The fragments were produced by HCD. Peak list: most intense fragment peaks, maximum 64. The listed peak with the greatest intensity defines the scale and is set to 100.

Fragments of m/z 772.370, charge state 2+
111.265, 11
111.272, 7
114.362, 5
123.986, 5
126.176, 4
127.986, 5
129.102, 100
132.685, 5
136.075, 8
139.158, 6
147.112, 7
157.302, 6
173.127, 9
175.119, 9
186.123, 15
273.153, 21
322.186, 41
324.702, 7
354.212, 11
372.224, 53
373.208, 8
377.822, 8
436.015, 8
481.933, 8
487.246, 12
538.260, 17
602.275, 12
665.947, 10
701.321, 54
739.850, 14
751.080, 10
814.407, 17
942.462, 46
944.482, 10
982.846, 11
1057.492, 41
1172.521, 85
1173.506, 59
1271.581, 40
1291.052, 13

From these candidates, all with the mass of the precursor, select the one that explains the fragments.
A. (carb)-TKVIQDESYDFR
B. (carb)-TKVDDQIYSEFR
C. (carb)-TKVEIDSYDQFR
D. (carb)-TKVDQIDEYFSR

B. Per candidate, the matched b and y ions number 7 for A, 13 for B, 6 for C and 8 for D.

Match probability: 0.99
Fragment matches:
ion	m/z
imm. Y	136.08
y1+	175.12
b2+	273.15
y2+	322.19
b3-H2O+	354.21
b3+	372.22
b4+	487.25
y4+	538.26
b5+	602.28
y5+	701.32
y6+	814.41
y7+	942.46
y8+	1057.49
y9+	1172.52
y10+	1271.58